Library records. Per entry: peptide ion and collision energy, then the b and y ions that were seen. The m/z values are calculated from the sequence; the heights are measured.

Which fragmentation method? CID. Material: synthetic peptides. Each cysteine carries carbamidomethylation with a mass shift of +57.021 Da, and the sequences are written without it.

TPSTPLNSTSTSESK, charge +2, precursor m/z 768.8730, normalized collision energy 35
234.145	2	y2
286.140	2	b3
363.187	1	y3
370.177	2	y7++
387.187	12	b4
450.219	3	y4
470.715	1	y9++
484.240	1	b5
527.257	1	y10++
551.267	4	y5
575.783	33	y11++
597.324	3	b6
626.307	5	y12++
638.299	8	y6
669.823	3	y13++
711.367	2	b7
718.349	17	y14++
739.347	5	y7
798.399	1	b8
826.379	12	y8
899.447	2	b9
940.422	15	y9
986.479	1	b10
1053.506	4	y10
1087.527	1	b11
1150.559	100	y11
1174.559	1	b12
1251.606	7	y12
1303.601	5	b13
1338.638	10	y13
1390.633	1	b14
1435.691	1	y14

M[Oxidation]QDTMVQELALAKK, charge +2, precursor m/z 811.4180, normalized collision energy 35
275.208	16	y2
276.101	28	b2
346.245	27	y3
386.750	10	y7++
391.128	40	b3
450.779	16	y8++
459.329	27	y4
492.176	29	b4
500.314	16	y9++
530.366	44	y5
623.216	24	b5
643.450	49	y6
673.871	46	y12++
722.285	54	b6
737.900	59	y13++
738.365	70	b13++
772.493	73	y7
850.343	9	b7
900.551	93	y8
979.386	28	b8
999.620	100	y9
1092.470	19	b9
1130.660	68	y10
1163.507	35	b10
1231.708	68	y11
1276.591	24	b11
1346.735	81	y12
1347.628	60	b12
1474.793	19	y13
1475.723	9	b13

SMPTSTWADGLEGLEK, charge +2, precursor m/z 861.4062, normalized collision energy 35
276.155	1	y2
316.133	1	b3
389.239	1	y3
417.180	1	b4
446.261	3	y4
466.240	1	y9++
504.212	1	b5
559.280	1	y10++
575.304	2	y5
605.260	1	b6
609.804	1	y11++
653.320	1	y12++
688.388	1	y6
703.844	1	y13++
745.409	6	y7
752.370	100	y14++
791.339	2	b7
817.890	1	y15++
931.473	8	y9
977.403	2	b9
1034.425	1	b10
1117.552	7	y10
1147.509	1	b11
1218.600	3	y11
1276.551	1	b12
1305.632	3	y12
1333.573	1	b13
1406.680	1	y13
1446.657	1	b14
1503.733	3	y14
1575.700	1	b15

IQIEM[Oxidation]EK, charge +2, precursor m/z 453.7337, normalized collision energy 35
147.113	1	y1
242.150	40	b2
276.155	1	y2
355.234	6	b3
397.192	6	y6++
423.191	3	y3
484.277	1	b4
552.233	15	y4
631.312	1	b5
665.317	100	y5
760.355	1	b6
793.376	6	y6

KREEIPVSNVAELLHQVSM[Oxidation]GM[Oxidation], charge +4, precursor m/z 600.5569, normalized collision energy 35
166.053	1	y1
181.768	1	b4+++
219.462	1	b5+++
223.075	47	y2
251.813	1	b6+++
272.148	1	b4++
284.836	1	b7+++
285.203	1	b2
328.690	12	b5++
351.861	3	b9+++
370.110	33	y3
377.216	7	b6++
384.884	2	b10+++
408.563	3	b11+++
411.168	2	y7++
414.246	3	b3
426.751	32	b7++
451.577	2	b12+++
457.142	75	y4
467.710	3	y8++
470.267	13	b8++
489.272	4	b13+++
524.252	9	y9++
526.966	16	b14+++
527.288	16	b9++
543.289	8	b4
556.211	12	y5
572.653	35	b15+++
576.822	56	b10++
588.773	9	y10++
612.341	18	b11++
624.292	21	y11++
656.373	32	b5
676.862	16	b12++
684.269	10	y6
726.384	50	b19+++
730.847	3	y13++
733.404	34	b13++
753.425	4	b6
757.708	4	y20+++
774.363	8	y14++
789.946	36	b14++
821.328	8	y7
852.494	8	b7
858.476	17	b15++
872.424	11	y16++
922.505	35	b16++
928.966	1	y17++
934.412	4	y8
939.526	3	b8
972.039	100	b17++
993.487	1	y18++
1015.555	13	b18++
1047.496	2	y9
1053.569	1	b9
1058.008	1	y19++
1152.637	1	b10
1176.539	1	y10
1223.674	1	b11
1247.576	1	y11
1352.717	1	b12
1465.801	1	b13
1578.885	1	b14

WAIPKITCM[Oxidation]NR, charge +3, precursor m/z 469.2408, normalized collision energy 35
145.085	1	y2++
175.119	2	y1
218.602	1	y3++
258.124	24	b2
289.162	1	y2
298.618	1	y4++
298.681	1	b5++
349.141	2	y5++
355.223	2	b6++
371.208	10	b3
405.683	5	y6++
405.747	5	b7++
436.197	3	y3
468.261	1	b4
518.257	67	y8++
559.280	1	b9++
574.799	100	y9++
596.228	4	y4
596.355	4	b5
610.318	68	y10++
616.302	3	b10++
697.276	4	y5
709.440	1	b6
810.360	2	y6
810.487	2	b7
938.455	1	y7
970.518	1	b8
1035.507	1	y8

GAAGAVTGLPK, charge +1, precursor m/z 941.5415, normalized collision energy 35
328.162	5	b5
357.250	4	y3
414.271	18	y4
427.230	6	b6
515.319	31	y5
528.278	7	b7
585.299	22	b8
614.387	11	y6
685.424	7	y7
698.383	100	b9
742.446	13	y8
795.436	4	b10
813.483	10	y9
884.520	1	y10

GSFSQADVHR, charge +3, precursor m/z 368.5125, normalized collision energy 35
145.061	18	b2
156.593	1	y2++
175.119	4	y1
206.127	14	y3++
292.129	4	b3
299.159	8	y5++
312.178	5	y2
379.161	3	b4
406.704	63	y7++
411.246	2	y3
480.238	100	y8++
507.220	2	b5
526.273	1	y4
578.257	1	b6
597.310	1	y5
693.284	2	b7

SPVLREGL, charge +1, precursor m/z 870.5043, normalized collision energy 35
284.160	26	b3
318.166	2	y3
397.245	29	b4
474.267	21	y4
553.346	100	b5
587.351	37	y5
682.388	59	b6
686.420	38	y6
739.410	41	b7
783.472	14	y7